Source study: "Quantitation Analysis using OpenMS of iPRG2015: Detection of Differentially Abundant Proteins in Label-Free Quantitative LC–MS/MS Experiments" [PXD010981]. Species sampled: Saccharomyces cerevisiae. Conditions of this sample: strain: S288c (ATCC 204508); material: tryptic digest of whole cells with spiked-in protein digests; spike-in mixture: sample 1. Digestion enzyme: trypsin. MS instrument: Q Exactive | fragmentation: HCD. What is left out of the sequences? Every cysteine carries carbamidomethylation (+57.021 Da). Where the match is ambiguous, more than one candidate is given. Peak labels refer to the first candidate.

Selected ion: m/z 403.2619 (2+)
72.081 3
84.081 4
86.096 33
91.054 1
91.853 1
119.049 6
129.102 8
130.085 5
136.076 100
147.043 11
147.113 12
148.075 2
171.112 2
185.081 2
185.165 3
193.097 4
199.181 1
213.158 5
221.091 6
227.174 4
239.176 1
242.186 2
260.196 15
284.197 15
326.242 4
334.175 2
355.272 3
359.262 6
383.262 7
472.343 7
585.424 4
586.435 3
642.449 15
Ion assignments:
* 147.113 = y1 +K
* 260.196 = y2 +L
* 359.262 = y3 +V
* 472.343 = y4 +L
* 585.424 = y5 +I
* 642.449 = y6 +G
* 221.091 = b2 +YG
* 334.175 = b3 +I
* 129.102 = y1-H2O
* 130.085 = y1-NH3
* 242.186 = y2-H2O
* 193.097 = a2
* 171.112 = internal GI
* 185.165 = internal LV-CO
* 199.181 = internal IL-CO
* 213.158 = internal LV
* 227.174 = internal IL
* 284.197 = internal GIL
* 326.242 = internal ILV
* 383.262 = internal GILV
* 72.081 = imm(V)
* 84.081 = imm(K-NH3)
* 86.096 = imm(L/I)
* 136.076 = imm(Y)
Shortlist:
  YGILVLK: moderate, 75%
  YGLLVIK: very weak, 20%
Neutral mass: 804.509 Da